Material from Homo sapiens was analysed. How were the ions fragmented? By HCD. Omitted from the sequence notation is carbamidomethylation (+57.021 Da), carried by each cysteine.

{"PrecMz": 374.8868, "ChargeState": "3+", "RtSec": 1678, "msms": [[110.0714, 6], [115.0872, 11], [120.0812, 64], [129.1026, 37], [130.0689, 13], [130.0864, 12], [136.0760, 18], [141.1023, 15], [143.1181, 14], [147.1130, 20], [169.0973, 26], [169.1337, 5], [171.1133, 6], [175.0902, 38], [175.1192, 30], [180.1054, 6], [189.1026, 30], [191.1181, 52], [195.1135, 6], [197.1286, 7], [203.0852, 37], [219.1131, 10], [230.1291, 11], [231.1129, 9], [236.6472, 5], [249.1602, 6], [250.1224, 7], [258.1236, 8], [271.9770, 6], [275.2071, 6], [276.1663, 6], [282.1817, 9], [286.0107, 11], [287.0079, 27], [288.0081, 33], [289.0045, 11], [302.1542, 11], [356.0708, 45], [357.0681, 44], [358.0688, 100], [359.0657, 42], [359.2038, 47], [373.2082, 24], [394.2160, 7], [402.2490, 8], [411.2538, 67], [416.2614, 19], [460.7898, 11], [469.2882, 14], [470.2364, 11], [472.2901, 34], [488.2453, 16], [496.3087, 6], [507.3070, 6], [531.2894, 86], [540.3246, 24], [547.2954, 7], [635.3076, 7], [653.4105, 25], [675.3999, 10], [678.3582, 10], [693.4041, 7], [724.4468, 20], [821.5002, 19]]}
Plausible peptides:
#1 MAVPALAGHKK	0.99
Elemental formula: C50H87N15O12S | Error: +0.6 ppm | From protein: Epidermal growth factor-like protein 6 (EGFL6, Q8IUX8) | Protein positions: 434-444
Fragment ions: [(110.0714, "imm(H)"), (129.1026, "y1-H2O"), (130.0864, "y1-NH3"), (147.1130, "y1"), (175.0902, "a2"), (203.0852, "b2"), (275.2071, "y2"), (282.1817, "internal PAL"), (302.1542, "b3"), (411.2538, "y8++"), (460.7898, "y9++"), (469.2882, "y4"), (496.3087, "y10++"), (540.3246, "y5"), (547.2954, "internal PALAGH"), (653.4105, "y6"), (724.4468, "y7"), (821.5002, "y8")]